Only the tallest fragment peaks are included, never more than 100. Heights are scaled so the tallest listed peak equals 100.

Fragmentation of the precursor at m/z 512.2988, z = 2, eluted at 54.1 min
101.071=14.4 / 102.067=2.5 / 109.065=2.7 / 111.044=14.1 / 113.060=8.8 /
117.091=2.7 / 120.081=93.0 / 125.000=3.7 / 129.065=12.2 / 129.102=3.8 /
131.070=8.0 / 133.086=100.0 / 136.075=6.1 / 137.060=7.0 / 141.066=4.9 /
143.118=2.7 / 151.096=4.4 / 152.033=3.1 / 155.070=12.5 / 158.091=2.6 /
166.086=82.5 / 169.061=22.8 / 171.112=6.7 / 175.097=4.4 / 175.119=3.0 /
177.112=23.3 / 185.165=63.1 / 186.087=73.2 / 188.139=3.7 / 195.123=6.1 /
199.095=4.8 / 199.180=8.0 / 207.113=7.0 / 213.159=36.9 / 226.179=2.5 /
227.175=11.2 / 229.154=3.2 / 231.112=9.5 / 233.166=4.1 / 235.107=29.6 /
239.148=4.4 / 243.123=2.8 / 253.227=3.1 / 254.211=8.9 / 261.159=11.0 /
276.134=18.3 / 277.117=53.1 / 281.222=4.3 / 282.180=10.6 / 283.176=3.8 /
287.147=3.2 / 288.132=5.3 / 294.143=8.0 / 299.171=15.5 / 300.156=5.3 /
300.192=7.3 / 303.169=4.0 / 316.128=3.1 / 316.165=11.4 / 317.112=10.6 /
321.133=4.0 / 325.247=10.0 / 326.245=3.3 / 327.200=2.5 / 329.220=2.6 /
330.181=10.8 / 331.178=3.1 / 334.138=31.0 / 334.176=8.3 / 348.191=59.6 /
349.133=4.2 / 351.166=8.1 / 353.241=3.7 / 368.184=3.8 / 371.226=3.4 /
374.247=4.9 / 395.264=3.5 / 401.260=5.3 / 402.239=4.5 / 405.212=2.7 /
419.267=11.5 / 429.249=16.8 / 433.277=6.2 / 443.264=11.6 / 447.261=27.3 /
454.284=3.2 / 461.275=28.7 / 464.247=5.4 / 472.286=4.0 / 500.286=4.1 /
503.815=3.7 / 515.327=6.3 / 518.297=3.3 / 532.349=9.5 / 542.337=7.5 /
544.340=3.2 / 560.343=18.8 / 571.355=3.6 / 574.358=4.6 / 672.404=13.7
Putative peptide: IVSFLIGQF (confidence 0.99)
Modifications: none | Chemical formula: C51H78N10O12 | Matched intensity: 51% | Backbone bonds with an ion: 7 of 8 | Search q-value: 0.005 | Precursor neutral mass: 1022.583 Da | Specificity: one end was not made by the enzyme | Residues whose order the peaks leave open: I1-V2
Marked peaks:
mz,ion
101.071,immonium Q
120.081,immonium F
166.086,y1
185.165,a2
213.159,b2
276.134,y2-H2O
277.117,y2-NH3
282.180,b3-H2O
294.143,y2
299.171,internal IGQ
300.192,b3
316.165,internal VSF-H2O
330.181,internal SFL-H2O
334.138,y3-NH3
334.176,internal VSF
348.191,internal SFL
351.166,y3
419.267,a4
429.249,b4-H2O
447.261,b4
461.275,internal SFLI
464.247,y4
532.349,a5
542.337,b5-H2O
560.343,b5

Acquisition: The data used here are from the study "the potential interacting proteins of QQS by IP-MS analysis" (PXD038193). Sample: Arabidopsis thaliana. Recorded for this sample: material: anthers; time: flower stage 12-15; genotype: wild type; extract: anti-FLAG immunoprecipitation. Proteins were cut into peptides with trypsin. Which instrument and fragmentation? LTQ and HCD.